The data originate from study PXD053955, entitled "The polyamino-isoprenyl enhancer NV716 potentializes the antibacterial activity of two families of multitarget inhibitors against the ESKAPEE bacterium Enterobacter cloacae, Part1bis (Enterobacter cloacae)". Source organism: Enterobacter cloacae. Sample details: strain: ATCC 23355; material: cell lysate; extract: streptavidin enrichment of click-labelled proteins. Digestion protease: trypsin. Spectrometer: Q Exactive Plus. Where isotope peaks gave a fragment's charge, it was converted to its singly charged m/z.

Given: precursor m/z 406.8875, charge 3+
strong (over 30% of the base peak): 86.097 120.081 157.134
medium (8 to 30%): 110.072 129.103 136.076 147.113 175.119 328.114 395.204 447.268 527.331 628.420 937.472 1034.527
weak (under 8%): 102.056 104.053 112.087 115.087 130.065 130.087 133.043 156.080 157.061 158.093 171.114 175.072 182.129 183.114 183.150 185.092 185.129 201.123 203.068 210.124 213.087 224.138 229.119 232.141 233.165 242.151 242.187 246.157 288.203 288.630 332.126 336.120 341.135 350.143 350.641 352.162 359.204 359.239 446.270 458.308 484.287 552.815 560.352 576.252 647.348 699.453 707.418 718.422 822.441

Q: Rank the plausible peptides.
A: ALPDDFLSGRK, 99%

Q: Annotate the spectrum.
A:
147.113	y1+
447.268	y4+
224.138	y4++
560.352	y5+
707.418	y6+
822.441	y7+
937.472	y8+
1034.527	y9+
185.129	b2+
129.103	y1-H2O+
130.087	y1-NH3+
157.134	a2+
183.114	LS-H2O internal
185.092	PD-CO internal
201.123	LS internal
213.087	PD internal
328.114	PDD internal
86.097	immonium L/I
112.087	immonium R-NH3
120.081	immonium F

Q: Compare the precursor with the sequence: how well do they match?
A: The error is +0.2 ppm, given a calculated m/z of 406.8874.